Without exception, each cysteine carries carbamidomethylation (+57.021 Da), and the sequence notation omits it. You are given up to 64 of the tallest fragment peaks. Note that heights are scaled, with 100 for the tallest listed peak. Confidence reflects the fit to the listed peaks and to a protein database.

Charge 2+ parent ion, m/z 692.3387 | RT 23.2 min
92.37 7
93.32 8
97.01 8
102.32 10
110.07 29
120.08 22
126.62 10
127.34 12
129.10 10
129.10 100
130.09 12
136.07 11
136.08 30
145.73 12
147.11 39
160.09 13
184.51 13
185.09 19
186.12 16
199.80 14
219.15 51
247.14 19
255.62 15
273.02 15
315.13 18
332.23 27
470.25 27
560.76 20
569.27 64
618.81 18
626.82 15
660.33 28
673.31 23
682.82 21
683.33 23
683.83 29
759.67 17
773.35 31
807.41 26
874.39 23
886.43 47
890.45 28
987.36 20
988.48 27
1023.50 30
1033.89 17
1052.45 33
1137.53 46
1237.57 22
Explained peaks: 147.11 y1+ +K, 332.23 y3+ +GK, 773.35 y6+ +M[+31.9898]YD, 886.43 y7+ +L, 1023.50 y8+ +H, 1137.53 y9+ +N, 569.27 y9++, 618.81 y10++ +V, 247.14 b2+ +FV, 1052.45 b8+, 1237.57 b10+ +GK, 129.10 y1-H2O+, 130.09 y1-NH3+, 560.76 y9-NH3++, 219.15 a2+, 683.33 precursor-H2O++, 683.83 precursor-NH3++, 186.12 GK internal, 110.07 imm H, 120.08 imm F, 136.08 imm Y
Proposed peptide: FVNHLM[+31.9898]YDGKK (85%)
Modifications: dioxidation on M6; Molecular formula: C62H94N16O18S; Calculated monoisotopic mass: 1382.6653 Da; Share of listed intensity explained: 60%; Bond coverage: 7 of 10; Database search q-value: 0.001; Protein match: Small ribosomal subunit protein uS7 (rpsG, A0A0S3UJC6); Protein positions: 25-35; Observed mass: 1382.663 Da

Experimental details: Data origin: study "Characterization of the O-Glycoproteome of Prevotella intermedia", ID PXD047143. Taxonomy: Prevotella intermedia ATCC 25611 = DSM 20706. Sample conditions: strain: ATCC 25611. Protease used: trypsin. Analysis was carried out on Orbitrap Fusion Lumos.